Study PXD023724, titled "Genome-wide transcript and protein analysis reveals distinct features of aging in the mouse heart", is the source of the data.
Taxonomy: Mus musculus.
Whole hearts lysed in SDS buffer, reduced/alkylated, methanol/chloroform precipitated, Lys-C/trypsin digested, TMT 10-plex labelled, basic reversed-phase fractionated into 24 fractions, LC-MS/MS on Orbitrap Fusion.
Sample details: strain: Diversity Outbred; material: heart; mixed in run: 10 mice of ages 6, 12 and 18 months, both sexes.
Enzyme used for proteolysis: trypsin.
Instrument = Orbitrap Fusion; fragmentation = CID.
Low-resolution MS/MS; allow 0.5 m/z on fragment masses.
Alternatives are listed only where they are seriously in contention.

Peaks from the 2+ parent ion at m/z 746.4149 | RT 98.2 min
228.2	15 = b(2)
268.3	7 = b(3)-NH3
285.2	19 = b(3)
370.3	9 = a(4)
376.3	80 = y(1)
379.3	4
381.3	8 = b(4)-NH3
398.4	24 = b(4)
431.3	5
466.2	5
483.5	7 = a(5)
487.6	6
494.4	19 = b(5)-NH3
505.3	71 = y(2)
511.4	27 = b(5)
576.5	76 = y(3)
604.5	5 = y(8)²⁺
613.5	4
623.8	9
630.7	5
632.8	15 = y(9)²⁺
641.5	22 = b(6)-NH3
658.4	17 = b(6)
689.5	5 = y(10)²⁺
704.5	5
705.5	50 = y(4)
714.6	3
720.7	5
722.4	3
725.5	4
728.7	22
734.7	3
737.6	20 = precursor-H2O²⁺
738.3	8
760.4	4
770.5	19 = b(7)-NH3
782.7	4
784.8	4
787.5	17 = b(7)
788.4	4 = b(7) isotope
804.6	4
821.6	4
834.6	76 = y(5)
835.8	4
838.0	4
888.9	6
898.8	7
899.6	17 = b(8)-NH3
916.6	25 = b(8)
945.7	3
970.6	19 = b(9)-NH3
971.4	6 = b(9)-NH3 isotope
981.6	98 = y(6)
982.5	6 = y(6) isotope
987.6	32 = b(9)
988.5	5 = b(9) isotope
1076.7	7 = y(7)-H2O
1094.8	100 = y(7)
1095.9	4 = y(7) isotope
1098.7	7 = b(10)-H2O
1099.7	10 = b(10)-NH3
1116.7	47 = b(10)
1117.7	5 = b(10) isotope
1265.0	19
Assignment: NIGILFEEAEK[TMT6plex]
How sure: almost certain
Next best: none
Chemical formula: C65[13C]4H111N14[15N]O21
Explained intensity: 87%
Backbone bonds with an ion: 10 of 10
Protein's organism: Mus musculus
Neutral mass: 1490.815 Da
Residues the ladder does not order: none